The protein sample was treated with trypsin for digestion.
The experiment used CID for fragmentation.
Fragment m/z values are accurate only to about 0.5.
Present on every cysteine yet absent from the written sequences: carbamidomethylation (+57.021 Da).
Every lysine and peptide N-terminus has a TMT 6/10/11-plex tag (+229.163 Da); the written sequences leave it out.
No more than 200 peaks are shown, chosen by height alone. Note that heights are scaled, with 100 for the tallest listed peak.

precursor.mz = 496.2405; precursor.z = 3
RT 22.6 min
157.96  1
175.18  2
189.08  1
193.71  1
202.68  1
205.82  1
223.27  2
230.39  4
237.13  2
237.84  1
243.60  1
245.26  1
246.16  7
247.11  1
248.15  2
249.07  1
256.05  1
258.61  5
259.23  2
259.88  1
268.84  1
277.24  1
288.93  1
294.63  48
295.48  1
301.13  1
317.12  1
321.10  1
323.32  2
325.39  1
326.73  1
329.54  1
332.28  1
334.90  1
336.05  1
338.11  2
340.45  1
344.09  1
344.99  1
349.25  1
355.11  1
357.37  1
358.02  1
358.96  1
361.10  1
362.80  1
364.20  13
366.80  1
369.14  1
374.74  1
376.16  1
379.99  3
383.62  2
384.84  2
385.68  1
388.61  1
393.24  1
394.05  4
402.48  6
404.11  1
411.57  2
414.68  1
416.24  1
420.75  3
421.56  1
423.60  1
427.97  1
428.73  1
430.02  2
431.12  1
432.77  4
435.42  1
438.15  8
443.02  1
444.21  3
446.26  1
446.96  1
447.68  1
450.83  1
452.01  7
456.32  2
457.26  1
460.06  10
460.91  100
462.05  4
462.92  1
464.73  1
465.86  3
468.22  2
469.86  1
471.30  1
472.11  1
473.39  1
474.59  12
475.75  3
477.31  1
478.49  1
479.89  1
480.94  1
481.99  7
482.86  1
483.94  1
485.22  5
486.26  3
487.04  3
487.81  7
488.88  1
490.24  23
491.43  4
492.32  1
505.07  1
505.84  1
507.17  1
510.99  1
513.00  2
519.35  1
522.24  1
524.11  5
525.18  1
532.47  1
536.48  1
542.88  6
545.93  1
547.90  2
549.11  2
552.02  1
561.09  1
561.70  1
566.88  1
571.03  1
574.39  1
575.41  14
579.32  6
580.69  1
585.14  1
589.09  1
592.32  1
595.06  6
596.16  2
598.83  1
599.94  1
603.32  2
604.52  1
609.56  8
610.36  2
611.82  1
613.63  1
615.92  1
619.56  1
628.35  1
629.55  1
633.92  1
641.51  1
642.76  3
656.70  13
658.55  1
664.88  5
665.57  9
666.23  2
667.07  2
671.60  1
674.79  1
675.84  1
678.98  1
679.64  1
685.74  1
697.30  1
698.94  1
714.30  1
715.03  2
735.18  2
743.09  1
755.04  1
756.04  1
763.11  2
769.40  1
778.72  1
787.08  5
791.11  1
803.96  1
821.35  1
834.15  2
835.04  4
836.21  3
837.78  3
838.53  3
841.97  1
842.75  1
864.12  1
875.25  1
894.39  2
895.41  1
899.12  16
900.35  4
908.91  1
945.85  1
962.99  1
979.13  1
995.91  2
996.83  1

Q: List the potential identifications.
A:
  RSDGSCAWYR 0.99

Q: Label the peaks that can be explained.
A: 294.63 is b3++ | 490.24 is precursor-H2O+++ | 899.12 is y7+ | 575.41 is b8++ | 656.70 is b9++ | 438.15 is b6-NH3++ or b6-H2O++ | 595.06 is y4+ | 524.11 is y3+ | 596.16 is y4+ 13C | 525.18 is y3+ 13C

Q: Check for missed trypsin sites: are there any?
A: 1 skipped, after R1.